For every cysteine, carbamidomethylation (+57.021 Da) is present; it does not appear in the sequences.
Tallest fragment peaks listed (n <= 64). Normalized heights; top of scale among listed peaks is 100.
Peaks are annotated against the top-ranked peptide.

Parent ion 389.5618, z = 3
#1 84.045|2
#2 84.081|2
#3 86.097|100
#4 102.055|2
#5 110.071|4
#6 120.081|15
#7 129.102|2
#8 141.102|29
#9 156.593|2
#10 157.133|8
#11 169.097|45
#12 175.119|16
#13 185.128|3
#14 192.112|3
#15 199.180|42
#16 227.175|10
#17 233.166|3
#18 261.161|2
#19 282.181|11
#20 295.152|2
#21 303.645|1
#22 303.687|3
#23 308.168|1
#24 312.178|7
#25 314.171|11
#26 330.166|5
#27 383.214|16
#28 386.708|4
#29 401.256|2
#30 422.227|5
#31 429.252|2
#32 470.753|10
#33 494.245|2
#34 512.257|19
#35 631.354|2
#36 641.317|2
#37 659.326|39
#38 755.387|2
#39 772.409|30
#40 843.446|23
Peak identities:
ion	m/z
imm E-H2O	84.045
imm L/I	86.097
imm E	102.055
imm H	110.071
imm F	120.081
internal PA-CO	141.102
y2++	156.593
internal AL-CO	157.133
internal PA	169.097
y1	175.119
internal AL	185.128
y3++	192.112
a2	199.180
b2	227.175
internal LF-CO	233.166
internal LF	261.161
internal LPA	282.181
y2-NH3	295.152
y2	312.178
y8+++	314.171
y5++	330.166
y3	383.214
y6++	386.708
y7++	422.227
internal PALF	429.252
y8++	470.753
y4-H2O	494.245
y4	512.257
y5-H2O	641.317
y5	659.326
y6-NH3	755.387
y6	772.409
y7	843.446
Match: ILPALFEAHR
Match probability: 99%
Calculated mass: 1165.6608 Da | Error: +2.4 ppm | Cleavages seen: 8 of 9 | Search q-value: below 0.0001 | Precursor neutral mass: 1165.664 Da

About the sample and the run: This one is from Burkholderia sp. H5.7(2011). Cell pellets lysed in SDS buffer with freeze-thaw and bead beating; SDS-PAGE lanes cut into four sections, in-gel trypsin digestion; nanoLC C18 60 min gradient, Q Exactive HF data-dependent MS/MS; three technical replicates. Recorded for this sample: strain: SRS-46; genome: SAMN08567954; material: cells; treatment: uranyl nitrate; dose: 1000 µM uranium; time: 1 day; medium: 4 M medium with 0.04% yeast extract. The digesting enzyme was trypsin.